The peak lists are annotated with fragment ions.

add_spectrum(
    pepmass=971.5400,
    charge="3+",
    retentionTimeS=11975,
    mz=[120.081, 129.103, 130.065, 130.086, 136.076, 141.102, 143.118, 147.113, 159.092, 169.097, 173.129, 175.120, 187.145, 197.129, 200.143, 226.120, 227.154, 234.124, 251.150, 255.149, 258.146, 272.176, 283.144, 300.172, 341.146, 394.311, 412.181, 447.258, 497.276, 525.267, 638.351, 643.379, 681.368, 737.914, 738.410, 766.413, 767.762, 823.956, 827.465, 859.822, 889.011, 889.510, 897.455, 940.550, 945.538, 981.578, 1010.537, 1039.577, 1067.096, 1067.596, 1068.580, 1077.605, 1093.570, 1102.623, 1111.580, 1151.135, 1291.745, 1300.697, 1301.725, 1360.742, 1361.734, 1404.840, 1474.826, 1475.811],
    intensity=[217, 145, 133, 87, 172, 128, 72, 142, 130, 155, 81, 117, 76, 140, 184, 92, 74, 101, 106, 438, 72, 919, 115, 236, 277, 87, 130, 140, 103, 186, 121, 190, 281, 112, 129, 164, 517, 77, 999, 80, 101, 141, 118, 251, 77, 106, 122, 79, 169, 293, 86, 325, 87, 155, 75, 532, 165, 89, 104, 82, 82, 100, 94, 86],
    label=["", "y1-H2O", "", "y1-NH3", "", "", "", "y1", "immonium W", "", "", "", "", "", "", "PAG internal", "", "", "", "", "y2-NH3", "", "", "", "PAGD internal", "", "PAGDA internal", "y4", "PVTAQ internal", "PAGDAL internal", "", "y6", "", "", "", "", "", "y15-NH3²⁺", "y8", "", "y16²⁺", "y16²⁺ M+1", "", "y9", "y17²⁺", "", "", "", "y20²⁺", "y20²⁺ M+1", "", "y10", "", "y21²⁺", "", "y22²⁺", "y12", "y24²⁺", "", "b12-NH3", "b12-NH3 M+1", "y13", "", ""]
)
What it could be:
  RRWLPAGDALLQMITIHLPSPVTAQK, highly likely
Mods: none
Formula: C132H218N38O34S
Backbone bonds with an ion: 14 of 25
Taxon: Homo sapiens
Neutral mass: 2911.598 Da
Order not shown by the fragments: W3-L4, G7-A9, L11-M13, T15-I16, P19-S20, P21-V22, T23-Q25

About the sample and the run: Sampled organism(s): Homo sapiens. The sample: run type: fraction series; strain: HEK293; material: cells; dose: 250 µg peptide; fraction: 06. Which fragmentation method? HCD.